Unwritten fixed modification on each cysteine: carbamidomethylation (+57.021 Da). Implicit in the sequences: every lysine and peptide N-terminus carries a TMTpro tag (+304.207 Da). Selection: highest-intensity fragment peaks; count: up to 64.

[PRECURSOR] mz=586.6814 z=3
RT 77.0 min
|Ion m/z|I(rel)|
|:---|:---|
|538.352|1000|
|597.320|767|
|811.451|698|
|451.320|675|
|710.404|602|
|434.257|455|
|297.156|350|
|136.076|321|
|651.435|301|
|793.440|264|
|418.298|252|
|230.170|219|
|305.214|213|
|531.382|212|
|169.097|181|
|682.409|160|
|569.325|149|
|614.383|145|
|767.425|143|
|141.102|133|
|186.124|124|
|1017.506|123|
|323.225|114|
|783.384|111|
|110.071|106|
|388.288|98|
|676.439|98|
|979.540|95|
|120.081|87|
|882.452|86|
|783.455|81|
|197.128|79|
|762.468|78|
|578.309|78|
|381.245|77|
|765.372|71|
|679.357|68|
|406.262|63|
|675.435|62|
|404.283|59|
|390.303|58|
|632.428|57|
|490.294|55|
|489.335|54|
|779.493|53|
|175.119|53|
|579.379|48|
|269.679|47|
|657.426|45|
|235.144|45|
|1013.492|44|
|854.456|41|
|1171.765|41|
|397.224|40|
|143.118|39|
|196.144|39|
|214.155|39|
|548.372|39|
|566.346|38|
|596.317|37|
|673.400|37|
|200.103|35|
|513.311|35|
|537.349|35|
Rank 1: EYITPAQISK (prob. 99%)
Molecular formula: C68[13C]14H134N14[15N]4O23; Intensity explained: 68%; Backbone bonds with an ion: 8 of 9; From protein: E3 UFM1-protein ligase 1 (Ufl1, Q8CCJ3); Location: 55-64; Order not fixed by the main ion series: P5-A6
Marked peaks:
* 538.352 = y2
* 597.320 = b2
* 811.451 = b4
* 451.320 = y1
* 710.404 = b3
* 434.257 = b1
* 297.156 = PAQ internal
* 136.076 = imm. Y
* 651.435 = y3
* 793.440 = b4-H2O
* 305.214 = cleaved tag
* 169.097 = PA internal
* 682.409 = a3
* 569.325 = a2
* 141.102 = PA-CO internal
* 979.540 = b6
* 783.455 = a4
* 762.468 = y4-NH3
* 381.245 = y4-H2O^2
* 406.262 = a1
* 779.493 = y4
* 269.679 = y2^2
* 200.103 = AQ internal

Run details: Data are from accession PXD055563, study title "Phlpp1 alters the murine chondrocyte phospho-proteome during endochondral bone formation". This one is from Mus musculus. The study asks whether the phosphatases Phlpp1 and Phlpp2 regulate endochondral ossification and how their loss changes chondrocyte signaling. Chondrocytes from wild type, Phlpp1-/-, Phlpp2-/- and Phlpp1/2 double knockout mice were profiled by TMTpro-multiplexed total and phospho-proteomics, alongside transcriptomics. Sample conditions: material: chondrocytes; extract: total protein (unenriched); fraction: 08. Enzyme used for proteolysis: trypsin. Data were collected on Orbitrap Fusion Lumos.